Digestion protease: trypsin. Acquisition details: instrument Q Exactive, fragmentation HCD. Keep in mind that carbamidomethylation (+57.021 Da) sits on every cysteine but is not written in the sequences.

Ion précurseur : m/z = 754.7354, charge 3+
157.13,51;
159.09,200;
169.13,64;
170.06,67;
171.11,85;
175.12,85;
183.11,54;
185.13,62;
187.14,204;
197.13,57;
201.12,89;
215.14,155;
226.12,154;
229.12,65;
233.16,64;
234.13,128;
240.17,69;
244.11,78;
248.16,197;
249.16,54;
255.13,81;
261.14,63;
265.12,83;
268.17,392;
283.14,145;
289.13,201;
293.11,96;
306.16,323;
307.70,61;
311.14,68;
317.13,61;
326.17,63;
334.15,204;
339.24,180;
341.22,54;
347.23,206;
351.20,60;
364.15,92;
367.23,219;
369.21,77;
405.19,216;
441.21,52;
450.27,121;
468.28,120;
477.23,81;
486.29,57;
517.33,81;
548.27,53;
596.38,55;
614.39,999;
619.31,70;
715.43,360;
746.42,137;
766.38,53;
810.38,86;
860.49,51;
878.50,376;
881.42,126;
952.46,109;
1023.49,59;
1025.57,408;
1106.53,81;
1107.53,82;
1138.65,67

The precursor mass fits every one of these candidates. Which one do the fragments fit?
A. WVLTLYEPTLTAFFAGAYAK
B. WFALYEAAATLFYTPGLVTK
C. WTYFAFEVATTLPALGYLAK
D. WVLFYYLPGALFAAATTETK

Choose B, WFALYEAAATLFYTPGLVTK.

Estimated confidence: firm, 99%
Peak identities:
  157.13 AL-CO internal
  159.09 imm(W)
  171.11 GL internal
  183.11 VT-H2O internal
  185.13 AL internal
  187.14 TL-CO internal
  197.13 TL-H2O internal
  201.12 VT internal
  215.14 TL internal
  248.16 y2
  265.12 YT internal
  268.17 PGL internal
  283.14 FY-CO internal
  293.11 YE internal
  306.16 a2
  307.70 y6++
  311.14 FY internal
  334.15 b2
  347.23 y3
  364.15 YEA internal
  367.23 PGLV internal
  369.21 TPGL internal
  405.19 b3
  468.28 PGLVT internal
  477.23 ALYE internal
  517.33 y5
  596.38 y6-H2O
  614.39 y6
  715.43 y7
  810.38 b6
  860.49 y8-H2O
  878.50 y8
  881.42 b7
  952.46 b8
  1023.49 b9
  1025.57 y9
  1106.53 b10-H2O
  1107.53 b10-H2O M+1
  1138.65 y10